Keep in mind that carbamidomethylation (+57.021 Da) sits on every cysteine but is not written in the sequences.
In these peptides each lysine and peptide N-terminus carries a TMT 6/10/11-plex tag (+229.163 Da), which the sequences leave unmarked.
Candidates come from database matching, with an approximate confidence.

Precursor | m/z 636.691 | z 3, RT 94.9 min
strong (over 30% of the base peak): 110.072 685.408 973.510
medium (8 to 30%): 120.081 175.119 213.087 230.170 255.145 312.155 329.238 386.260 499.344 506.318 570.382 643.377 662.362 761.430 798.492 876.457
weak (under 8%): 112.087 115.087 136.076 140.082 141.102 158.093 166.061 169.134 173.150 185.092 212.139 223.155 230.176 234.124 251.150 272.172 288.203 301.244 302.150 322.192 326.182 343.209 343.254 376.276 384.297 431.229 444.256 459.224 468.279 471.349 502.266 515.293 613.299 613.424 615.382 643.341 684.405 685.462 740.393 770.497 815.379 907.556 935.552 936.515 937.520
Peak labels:
* 685.408 = b5
* 110.072 = Imm-H
* 973.510 = y9
* 761.430 = y7
* 213.087 = int PD
* 230.170 = whole tag
* 255.145 = y2-NH3
* 798.492 = b6
* 120.081 = Imm-F
* 499.344 = b3
* 662.362 = y6
* 876.457 = y8
* 312.155 = int PDV
* 570.382 = b4
* 386.260 = b2
* 329.238 = b1
* 175.119 = y1
* 251.150 = int LH
* 515.293 = y5
* 272.172 = y2
* 301.244 = a1
* 770.497 = a6
* 471.349 = a3
* 185.092 = int PD-CO
* 444.256 = y4
* 223.155 = int LH-CO
* 326.182 = y3-NH3
* 343.209 = y3
* 935.552 = b7
* 459.224 = int PDVF
* 907.556 = a7
* 468.279 = b7(2+)
* 158.093 = y1-NH3
* 112.087 = Imm-R-NH3
Peptide call: VGLADLHPDVFATAPR
Chance of being right: 99%
Also possible: none in contention
Mods: only the fixed ones; Elemental formula: C84[13C]4H139N22[15N]O24; Explained intensity: 80%; Backbone bonds with an ion: 15 of 15; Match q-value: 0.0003; Source protein: Large ribosomal subunit protein uL4m (MRPL4, Q9BYD3); Position in protein: 77-92; Organism: Homo sapiens; Stretches of unproven order: none

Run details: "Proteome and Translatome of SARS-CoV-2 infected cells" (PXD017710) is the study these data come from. Organism: Homo sapiens. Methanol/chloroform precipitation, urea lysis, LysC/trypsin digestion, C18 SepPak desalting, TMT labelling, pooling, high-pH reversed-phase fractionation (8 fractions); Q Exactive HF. Experimental condition: run type: fraction series; material: cells; fraction: 5. Peptides were produced with trypsin as the protease. For these measurements the instrument was Q Exactive HF and fragmentation was done by HCD.